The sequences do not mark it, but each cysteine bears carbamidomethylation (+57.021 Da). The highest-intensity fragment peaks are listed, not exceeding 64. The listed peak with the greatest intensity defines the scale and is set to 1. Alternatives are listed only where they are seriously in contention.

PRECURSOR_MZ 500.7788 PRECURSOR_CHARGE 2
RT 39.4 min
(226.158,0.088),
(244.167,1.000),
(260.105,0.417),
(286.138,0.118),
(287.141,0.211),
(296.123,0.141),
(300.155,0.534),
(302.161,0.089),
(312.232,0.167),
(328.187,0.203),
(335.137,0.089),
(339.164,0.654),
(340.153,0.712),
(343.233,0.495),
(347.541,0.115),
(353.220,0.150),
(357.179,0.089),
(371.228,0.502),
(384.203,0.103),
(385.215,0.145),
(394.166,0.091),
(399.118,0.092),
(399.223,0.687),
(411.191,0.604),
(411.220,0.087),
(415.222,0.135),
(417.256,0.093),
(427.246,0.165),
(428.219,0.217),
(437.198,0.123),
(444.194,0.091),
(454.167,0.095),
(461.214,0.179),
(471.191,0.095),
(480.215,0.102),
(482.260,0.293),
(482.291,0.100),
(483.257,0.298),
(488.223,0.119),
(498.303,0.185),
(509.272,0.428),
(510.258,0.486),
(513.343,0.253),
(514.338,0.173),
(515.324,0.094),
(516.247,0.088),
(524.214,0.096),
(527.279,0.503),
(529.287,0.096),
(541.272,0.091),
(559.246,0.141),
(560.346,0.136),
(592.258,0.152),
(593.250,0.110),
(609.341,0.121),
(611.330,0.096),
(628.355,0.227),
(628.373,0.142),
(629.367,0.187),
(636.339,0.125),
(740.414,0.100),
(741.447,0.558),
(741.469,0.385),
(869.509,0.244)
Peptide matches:
* MQLDAVVPK | 99%
Molecular formula: C44H77N11O13S
Share of listed intensity explained: 37%
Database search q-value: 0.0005
Neutral mass: 999.543 Da
Order not shown by the fragments: P8-K9
Fragment matches: y2 244.167, b2 260.105, internal DAV 286.138, internal LDA 300.155, y3 343.233, internal QLD 357.179, y7^2 371.228, internal LDAV 399.223, b4-NH3 471.191, b4 488.223, y5 513.343, b5 559.246, y6-NH3 611.330, y6 628.373, y7 741.447, y8 869.509

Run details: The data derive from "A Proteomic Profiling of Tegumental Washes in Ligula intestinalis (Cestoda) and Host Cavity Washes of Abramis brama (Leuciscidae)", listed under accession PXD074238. Sample details: extract: PBS wash with protease inhibitors. The sample was digested using trypsin. These spectra were measured on timsTOF Pro.